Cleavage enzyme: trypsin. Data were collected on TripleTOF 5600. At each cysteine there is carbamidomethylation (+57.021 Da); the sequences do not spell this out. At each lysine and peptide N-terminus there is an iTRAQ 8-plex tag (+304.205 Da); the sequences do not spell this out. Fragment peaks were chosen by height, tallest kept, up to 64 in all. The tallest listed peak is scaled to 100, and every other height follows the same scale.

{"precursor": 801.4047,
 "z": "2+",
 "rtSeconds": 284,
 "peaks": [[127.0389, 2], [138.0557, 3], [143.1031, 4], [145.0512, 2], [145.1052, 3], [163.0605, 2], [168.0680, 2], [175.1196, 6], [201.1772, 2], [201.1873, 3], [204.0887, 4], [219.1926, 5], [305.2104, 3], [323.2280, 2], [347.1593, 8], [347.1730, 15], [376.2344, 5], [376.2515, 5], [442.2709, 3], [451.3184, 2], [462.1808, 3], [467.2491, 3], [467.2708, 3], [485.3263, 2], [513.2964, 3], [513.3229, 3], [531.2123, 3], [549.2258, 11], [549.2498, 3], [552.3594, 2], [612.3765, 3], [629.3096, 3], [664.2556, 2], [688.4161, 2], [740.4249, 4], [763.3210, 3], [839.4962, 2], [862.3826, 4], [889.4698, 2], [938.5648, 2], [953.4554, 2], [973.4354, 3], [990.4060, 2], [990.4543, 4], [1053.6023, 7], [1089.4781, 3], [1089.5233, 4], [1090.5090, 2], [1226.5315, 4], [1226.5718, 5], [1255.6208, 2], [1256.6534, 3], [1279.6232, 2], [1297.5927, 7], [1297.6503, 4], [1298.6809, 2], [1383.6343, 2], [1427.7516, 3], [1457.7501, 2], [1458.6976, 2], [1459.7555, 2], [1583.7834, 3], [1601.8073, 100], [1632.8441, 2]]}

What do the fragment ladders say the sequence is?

Precursor record: m/z 801.4047 | charge 2+ | neutral mass 1600.795 Da.

The y series is read from the C-terminus and starts from water plus a proton (19.018):
y1 175.1196: +156.1018 = R
y3 347.1730: +172.0534 = tentatively D + G, order unknown
y5 549.2258: +202.0528 = tentatively D + S, order unknown
y6 664.2556: +115.0298 = D
y7 763.3210: +99.0654 = V
y8 862.3826: +99.0616 = V
y9 990.4543: +128.0717 = Q
y10 1089.5233: +99.0690 = V
y11 1226.5718: +137.0485 = H
Remainder from the last y ion to MH+: 375.23 = A with the terminal +304.21

Beginning at a proton (1.007), read the b ions from the N-terminus:
b1 376.2515: +375.2442 = A with the terminal +304.21
b3 612.3765: +236.1250 = tentatively H + V, order unknown
b4 740.4249: +128.0484 = Q
b5 839.4962: +99.0713 = V
b6 938.5648: +99.0686 = V
b7 1053.6023: +115.0375 = D

The steps fix AHVQVVD<gap 202.0528><gap 172.0534>R, where a mass stands for residues that they leave open.

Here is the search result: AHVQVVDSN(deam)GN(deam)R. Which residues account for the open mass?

SN(deam) accounts for the 202.0528 gap (calc. 202.059).
GN(deam) accounts for the 172.0534 gap (calc. 172.048).
Peptide mass: 1600.811 Da (calculated).

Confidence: 0.99
Identified fragments: 175.1196 is y1; 305.2104 is tag ion; 347.1730 is y3; 376.2515 is b1; 531.2123 is y5-H2O; 549.2258 is y5; 612.3765 is b3; 664.2556 is y6; 740.4249 is b4; 763.3210 is y7; 839.4962 is b5; 862.3826 is y8; 938.5648 is b6; 973.4354 is y9-NH3; 990.4543 is y9; 1053.6023 is b7; 1089.5233 is y10; 1226.5718 is y11; 1601.8073 is parent